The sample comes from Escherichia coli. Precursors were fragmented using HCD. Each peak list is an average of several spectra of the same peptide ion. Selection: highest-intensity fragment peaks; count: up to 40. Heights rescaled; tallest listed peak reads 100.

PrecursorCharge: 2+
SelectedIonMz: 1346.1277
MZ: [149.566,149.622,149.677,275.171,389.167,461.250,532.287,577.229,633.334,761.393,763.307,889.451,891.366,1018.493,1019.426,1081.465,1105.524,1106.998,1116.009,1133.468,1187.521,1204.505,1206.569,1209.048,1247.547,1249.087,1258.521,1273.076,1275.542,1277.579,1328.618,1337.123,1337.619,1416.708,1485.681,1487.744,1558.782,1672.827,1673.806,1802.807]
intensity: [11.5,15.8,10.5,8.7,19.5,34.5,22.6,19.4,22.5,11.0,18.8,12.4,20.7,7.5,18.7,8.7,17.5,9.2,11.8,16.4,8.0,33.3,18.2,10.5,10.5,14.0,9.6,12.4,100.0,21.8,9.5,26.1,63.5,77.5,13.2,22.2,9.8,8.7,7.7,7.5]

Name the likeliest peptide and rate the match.
HGGHGMWQQNAAPLTSEQQTAWQK (99%)

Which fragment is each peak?
275.17: y2
389.17: b4
461.25: y3
532.29: y4
577.23: b6
633.33: y5
761.39: y6
763.31: b7
889.45: y7
891.37: b8
1018.49: y8
1019.43: b9
1105.52: y9
1107.00: b21-H2O++
1116.01: b21++
1133.47: b10
1204.51: b11
1206.57: y10
1209.05: b22++
1247.55: a12
1249.09: y22++
1258.52: b12-NH3
1273.08: b23++
1275.54: b12
1337.12: parent-H2O++
1337.62: parent-NH3++
1416.71: y12
1485.68: b14
1487.74: y13
1558.78: y14
1672.83: y15
1673.81: y15 iso1
1802.81: b17